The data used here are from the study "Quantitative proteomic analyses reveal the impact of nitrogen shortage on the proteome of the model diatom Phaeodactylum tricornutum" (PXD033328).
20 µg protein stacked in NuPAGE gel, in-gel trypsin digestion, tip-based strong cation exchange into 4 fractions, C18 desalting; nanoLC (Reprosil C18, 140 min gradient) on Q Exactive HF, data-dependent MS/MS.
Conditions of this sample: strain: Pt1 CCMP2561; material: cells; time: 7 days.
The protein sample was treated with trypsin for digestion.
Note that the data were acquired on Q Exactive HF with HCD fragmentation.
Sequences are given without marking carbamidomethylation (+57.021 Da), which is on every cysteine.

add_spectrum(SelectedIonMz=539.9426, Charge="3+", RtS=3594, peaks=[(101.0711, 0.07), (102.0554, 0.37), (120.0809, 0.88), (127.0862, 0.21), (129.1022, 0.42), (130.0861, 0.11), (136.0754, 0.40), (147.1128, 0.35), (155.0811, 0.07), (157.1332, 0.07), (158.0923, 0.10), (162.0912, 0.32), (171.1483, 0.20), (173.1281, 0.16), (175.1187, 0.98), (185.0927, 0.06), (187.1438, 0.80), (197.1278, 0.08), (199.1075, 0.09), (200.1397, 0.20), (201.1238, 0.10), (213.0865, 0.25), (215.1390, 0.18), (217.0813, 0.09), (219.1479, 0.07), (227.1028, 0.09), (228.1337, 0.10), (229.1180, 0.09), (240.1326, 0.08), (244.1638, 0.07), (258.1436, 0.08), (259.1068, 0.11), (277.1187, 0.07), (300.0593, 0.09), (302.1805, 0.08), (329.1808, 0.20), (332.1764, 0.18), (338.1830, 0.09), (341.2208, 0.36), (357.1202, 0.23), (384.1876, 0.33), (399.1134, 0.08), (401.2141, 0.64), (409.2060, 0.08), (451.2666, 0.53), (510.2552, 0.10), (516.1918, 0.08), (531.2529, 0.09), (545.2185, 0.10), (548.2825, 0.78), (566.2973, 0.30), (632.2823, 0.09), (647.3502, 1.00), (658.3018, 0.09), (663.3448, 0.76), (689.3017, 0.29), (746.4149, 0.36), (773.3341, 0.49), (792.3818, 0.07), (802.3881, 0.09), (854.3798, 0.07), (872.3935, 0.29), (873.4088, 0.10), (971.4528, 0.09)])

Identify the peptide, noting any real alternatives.
1. KEN(+0.98)GDLDVVVFPER, high

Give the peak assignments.
immonium E at 102.0554 | immonium F at 120.0809 | y1-NH3 at 158.0923 | y1 at 175.1187 | internal PE-CO at 199.1075 | internal DL-CO at 201.1238 | internal PE at 227.1028 | internal DL at 229.1180 | b2-H2O at 240.1326 | b2 at 258.1436 | y3-NH3 at 384.1876 | y3 at 401.2141 | y4-NH3 at 531.2529 | b5 at 545.2185 | y4 at 548.2825 | y5 at 647.3502 | b6 at 658.3018 | y6 at 746.4149 | b7 at 773.3341 | b8-H2O at 854.3798 | b8 at 872.3935 | b9 at 971.4528